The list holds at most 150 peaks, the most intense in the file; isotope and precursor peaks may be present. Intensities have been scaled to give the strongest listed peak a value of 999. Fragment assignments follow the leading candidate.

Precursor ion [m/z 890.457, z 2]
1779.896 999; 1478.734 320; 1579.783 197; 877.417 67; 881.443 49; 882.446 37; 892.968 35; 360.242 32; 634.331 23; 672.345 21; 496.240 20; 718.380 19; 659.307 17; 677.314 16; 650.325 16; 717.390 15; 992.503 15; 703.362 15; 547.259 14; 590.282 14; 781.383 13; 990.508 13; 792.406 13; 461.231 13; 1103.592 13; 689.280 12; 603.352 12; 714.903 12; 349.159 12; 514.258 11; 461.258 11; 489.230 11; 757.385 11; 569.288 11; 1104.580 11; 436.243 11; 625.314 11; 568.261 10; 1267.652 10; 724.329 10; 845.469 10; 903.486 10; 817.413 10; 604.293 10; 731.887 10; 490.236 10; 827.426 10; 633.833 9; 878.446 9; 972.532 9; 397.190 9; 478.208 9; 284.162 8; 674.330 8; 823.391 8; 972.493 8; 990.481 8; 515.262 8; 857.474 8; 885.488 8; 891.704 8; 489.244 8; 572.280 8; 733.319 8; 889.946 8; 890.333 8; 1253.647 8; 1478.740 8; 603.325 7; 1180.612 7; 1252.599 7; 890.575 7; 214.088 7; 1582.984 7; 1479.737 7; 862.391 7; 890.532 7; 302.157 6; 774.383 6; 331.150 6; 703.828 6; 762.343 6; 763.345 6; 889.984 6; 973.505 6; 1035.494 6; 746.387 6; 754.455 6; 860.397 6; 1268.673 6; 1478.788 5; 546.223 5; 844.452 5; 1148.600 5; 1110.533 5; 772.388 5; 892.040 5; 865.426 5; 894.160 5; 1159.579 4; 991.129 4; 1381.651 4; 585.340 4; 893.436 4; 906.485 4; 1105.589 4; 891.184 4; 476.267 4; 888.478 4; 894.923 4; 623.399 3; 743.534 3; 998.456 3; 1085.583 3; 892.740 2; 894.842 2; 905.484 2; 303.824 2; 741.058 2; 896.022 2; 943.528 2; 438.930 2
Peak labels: b3-H2O = 284.16 | b5-H2O = 496.24 | b5 = 514.26 | b5 isotope = 515.26 | y10-NH3++ = 625.31 | y10++ = 633.83 | b6-H2O = 659.31 | b6 = 677.31 | y6 = 717.39 | b7-H2O = 772.39 | y13-H2O++ = 781.38 | y7-NH3 = 860.40 | y7 = 877.42 | precursor-H2O++ = 881.44 | b8 = 903.49 | y8-H2O = 972.49 | y8 = 990.51 | y9-H2O = 1085.58 | y9 = 1103.59 | y12 = 1478.73 | y12 isotope = 1479.74 | y13 = 1579.78 | precursor = 1779.90
ID: SITPDYLIC[Carbamidomethyl]LEDGRK - 0.90
Calculated mass: 1778.8873 Da; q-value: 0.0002; From protein: ROS/MUCR transcriptional regulator MucR2 (mucR2, A0A0H3C684); Species: Caulobacter vibrioides; Precursor neutral mass: 1778.899 Da

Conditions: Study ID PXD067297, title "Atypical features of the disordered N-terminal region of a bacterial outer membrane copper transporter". In terms of species, the sample is from Caulobacter vibrioides NA1000. The digestion used trypsin. These spectra were measured on timsTOF Pro.